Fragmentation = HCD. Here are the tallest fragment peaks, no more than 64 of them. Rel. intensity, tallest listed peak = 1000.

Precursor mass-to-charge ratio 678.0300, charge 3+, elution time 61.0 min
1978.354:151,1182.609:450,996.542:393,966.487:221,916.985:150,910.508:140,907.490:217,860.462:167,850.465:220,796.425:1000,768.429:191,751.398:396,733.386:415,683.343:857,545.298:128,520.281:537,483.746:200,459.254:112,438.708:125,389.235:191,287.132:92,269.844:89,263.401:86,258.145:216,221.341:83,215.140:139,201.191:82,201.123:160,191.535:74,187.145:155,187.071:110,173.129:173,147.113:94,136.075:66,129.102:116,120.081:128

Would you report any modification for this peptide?
No, none.

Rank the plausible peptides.
1. KLSSFSTVGESLLYMLEK, probability 0.99

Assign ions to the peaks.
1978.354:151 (n/a),1182.609:450 (y(10)),996.542:393 (y(8)),966.487:221 (n/a),916.985:150 (n/a),910.508:140 (n/a),907.490:217 (b(9)),860.462:167 (n/a),850.465:220 (b(8)),796.425:1000 (y(6)),768.429:191 (n/a),751.398:396 (b(7)),733.386:415 (b(7)-H2O),683.343:857 (y(5)),545.298:128 (n/a),520.281:537 (y(4)),483.746:200 (n/a),459.254:112 (n/a),438.708:125 (n/a),389.235:191 (y(3)),287.132:92 (n/a),269.844:89 (n/a),263.401:86 (n/a),258.145:216 (y(2)-H2O),221.341:83 (n/a),215.140:139 (n/a),201.191:82 (n/a),201.123:160 (internal-LS),191.535:74 (n/a),187.145:155 (n/a),187.071:110 (internal-GE),173.129:173 (internal-LS-CO),147.113:94 (y(1)),136.075:66 (immonium Y),129.102:116 (y(1)-H2O),120.081:128 (immonium F)

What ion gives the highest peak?
m/z 796.425 is assigned as y(6), that is, the last 6 residues (LYMLEK), charge 1+.